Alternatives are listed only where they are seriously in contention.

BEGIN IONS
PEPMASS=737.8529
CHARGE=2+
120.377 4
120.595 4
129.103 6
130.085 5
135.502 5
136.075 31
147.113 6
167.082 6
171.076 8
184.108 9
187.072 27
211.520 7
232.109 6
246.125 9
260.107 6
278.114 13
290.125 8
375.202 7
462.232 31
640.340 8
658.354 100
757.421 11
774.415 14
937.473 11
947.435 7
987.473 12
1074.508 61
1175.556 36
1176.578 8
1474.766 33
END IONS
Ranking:
#1 DALTSDDVPVSGGNK (0.99)
PTMs: none
Formula: C60H99N17O26
Precursor error: -2.4 ppm
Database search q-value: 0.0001
Protein: Protein Spindly (LOC113495390, A0A7E5VNI9)
Residues: 396-410
Species: Trichoplusia ni
Neutral mass: 1473.691 Da
Order taken from the database: D1-A2, P9-V10, G12-N14
Annotated peaks:
129.10 → y1-H2O+
130.09 → y1-NH3+
147.11 → y1+
187.07 → b2+
375.20 → y4+
462.23 → y5+
640.34 → y7-H2O+
658.35 → y7+
757.42 → y8+
987.47 → y10+
1074.51 → y11+
1175.56 → y12+

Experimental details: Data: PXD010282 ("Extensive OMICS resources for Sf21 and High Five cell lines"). The study covers Spodoptera frugiperda and Trichoplusia ni. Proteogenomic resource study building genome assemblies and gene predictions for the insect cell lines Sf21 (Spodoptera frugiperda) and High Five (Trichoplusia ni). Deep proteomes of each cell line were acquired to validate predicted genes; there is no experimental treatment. The sample: strain: High Five; material: cells; extract: tryptic peptides, high pH reversed-phase prefractionated; method: MaxQuant Andromeda peak list, HCD FTMS. Enzymatic digestion was performed using trypsin. Fragment m/z values are singly charged equivalents where a charge could be assigned, and as recorded otherwise.